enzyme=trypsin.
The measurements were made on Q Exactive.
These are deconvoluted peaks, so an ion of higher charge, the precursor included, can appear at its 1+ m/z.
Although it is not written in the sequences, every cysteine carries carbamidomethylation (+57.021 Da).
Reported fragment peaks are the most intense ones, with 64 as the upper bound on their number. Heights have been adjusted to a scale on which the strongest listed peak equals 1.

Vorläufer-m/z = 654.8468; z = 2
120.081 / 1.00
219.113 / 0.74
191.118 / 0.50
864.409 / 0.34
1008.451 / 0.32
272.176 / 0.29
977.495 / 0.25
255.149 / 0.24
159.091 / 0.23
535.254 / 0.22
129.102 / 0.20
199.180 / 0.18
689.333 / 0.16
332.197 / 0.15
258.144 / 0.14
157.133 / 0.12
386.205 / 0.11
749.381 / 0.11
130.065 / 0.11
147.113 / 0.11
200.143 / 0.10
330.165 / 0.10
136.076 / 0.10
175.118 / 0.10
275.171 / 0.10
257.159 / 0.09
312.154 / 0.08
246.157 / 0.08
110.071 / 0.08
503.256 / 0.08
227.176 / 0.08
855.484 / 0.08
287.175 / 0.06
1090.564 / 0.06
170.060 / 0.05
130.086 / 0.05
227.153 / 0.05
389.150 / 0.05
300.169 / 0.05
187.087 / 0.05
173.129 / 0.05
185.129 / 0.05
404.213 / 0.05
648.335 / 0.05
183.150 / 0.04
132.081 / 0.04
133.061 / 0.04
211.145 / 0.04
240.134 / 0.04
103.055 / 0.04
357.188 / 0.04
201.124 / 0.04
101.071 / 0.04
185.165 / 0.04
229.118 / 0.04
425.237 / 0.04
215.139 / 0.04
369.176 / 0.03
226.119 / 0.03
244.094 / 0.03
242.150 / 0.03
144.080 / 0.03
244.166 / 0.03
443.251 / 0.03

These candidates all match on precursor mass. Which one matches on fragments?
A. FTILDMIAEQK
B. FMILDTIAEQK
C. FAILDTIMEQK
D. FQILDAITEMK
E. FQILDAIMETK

FAILDTIMEQK, candidate C. The counts of b and y ions that match are 3 for A, 3 for B, 10 for C, 1 for D and 1 for E.

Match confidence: almost certain
Fragment matches: 147.113 y1, 275.171 y2, 404.213 y3, 535.254 y4, 648.335 y5, 749.381 y6, 864.409 y7, 977.495 y8, 219.113 b2, 332.197 b3, 129.102 y1-H2O, 130.086 y1-NH3, 257.159 y2-H2O, 258.144 y2-NH3, 386.205 y3-H2O, 191.118 a2, 157.133 internal AI-CO, 185.129 internal AI, 199.180 internal IL-CO, 201.124 internal LD-CO, 215.139 internal TI, 227.176 internal IL, 229.118 internal LD, 312.154 internal LDT-H2O, 330.165 internal LDT, 389.150 internal MEQ, 443.251 internal ILDT, 101.071 Q immonium, 120.081 F immonium